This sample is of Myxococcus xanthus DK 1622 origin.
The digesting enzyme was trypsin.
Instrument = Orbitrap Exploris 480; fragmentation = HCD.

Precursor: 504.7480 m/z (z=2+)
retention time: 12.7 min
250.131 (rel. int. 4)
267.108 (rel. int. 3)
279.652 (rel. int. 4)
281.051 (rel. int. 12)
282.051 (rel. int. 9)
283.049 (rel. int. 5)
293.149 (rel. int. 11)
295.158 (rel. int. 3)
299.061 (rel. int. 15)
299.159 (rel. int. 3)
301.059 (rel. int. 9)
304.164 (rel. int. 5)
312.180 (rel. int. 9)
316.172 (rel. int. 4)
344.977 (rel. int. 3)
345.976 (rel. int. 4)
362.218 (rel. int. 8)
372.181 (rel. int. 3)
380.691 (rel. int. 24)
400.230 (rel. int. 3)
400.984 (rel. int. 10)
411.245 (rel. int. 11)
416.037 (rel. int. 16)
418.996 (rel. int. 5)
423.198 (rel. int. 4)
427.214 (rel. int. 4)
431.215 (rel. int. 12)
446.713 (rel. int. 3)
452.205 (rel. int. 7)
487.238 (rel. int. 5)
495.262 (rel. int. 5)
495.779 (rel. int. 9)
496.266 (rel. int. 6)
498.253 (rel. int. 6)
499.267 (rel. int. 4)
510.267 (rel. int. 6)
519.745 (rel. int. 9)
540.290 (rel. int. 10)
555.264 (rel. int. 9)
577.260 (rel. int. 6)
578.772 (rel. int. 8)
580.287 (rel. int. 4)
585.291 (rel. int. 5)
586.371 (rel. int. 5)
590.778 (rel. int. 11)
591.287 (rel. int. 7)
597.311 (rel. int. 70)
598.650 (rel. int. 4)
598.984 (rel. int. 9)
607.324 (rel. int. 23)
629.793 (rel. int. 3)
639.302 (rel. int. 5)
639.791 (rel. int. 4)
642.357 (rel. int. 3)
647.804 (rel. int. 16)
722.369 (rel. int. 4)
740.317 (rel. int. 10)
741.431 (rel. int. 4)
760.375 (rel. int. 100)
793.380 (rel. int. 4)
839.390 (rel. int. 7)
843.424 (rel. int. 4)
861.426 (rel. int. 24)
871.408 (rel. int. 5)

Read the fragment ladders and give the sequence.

Neutral mass 1007.481 Da (precursor m/z 504.7480, 2+).

In the y series, reading runs from the C-terminus and begins at water plus a proton (19.018):
y2 312.180: +293.162 = a gap that could be H + R
y3 411.245: +99.065 = V
y4 540.290: +129.045 = E
y5 597.311: +57.021 = G
y6 760.375: +163.064 = Y
y7 861.426: +101.051 = T
From the last y ion to the intact peptide (MH+): 147.06 = F

So far the sequence reads FTYGEV<293.162>, with masses in place of the unread parts.

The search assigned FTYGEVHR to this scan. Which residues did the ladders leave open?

- HR: calculated 293.160, observed 293.162
Total: 1007.482 Da calculated, 1007.481 Da from the precursor.

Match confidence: 0.99
What each peak is: 312.180: y2, 411.245: y3, 540.290: y4, 597.311: y5, 299.159: y5²⁺, 760.375: y6, 380.691: y6²⁺, 861.426: y7, 431.215: y7²⁺, 580.287: y5-NH3, 372.181: y6-NH3²⁺, 423.198: int. GEVH
Likely also present: FRGHSMADPATYR/3 at m/z 503.57, with 510.267: y4, 585.291: b5, 607.324: y5, 793.380: y7